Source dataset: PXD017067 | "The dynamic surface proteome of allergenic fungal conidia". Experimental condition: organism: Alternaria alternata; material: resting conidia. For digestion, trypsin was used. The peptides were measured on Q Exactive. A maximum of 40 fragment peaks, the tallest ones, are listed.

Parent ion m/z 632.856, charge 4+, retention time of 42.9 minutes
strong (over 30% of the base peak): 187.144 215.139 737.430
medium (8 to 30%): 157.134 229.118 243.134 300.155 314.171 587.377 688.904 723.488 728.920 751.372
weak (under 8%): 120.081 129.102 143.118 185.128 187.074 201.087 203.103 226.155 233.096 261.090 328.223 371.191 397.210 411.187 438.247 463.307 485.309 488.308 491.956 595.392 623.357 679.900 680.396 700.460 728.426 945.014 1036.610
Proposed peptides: {"TLLEAIDAIDPPSRPTDKPLRLP": 0.90}
Molecular formula: C113H190N30O35 | Calculated monoisotopic mass: 2527.4010 Da | Matched intensity: 79% | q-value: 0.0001 | Cleavage: one end was not made by the enzyme | Order not shown by the fragments: T1-L2, E4-D10, P12-R14, P15-D17, P19-P23
What each peak is: 157.134 -> internal-AI-28; 185.128 -> internal-AI; 187.144 -> a2; 201.087 -> internal-EA; 215.139 -> b2; 226.155 -> internal-KP; 229.118 -> internal-ID; 243.134 -> internal-LE; 300.155 -> internal-AID; 314.171 -> internal-LEA; 328.223 -> b3; 371.191 -> internal-AIDA; 397.210 -> internal-AIDP; 438.247 -> internal-PPSR; 491.956 -> y13^3; 595.392 -> y5; 679.900 -> y12-18^2; 680.396 -> y12-17^2; 688.904 -> y12^2; 723.488 -> y6; 728.426 -> y13-18^2; 728.920 -> y13-17^2; 737.430 -> y13^2; 1036.610 -> y9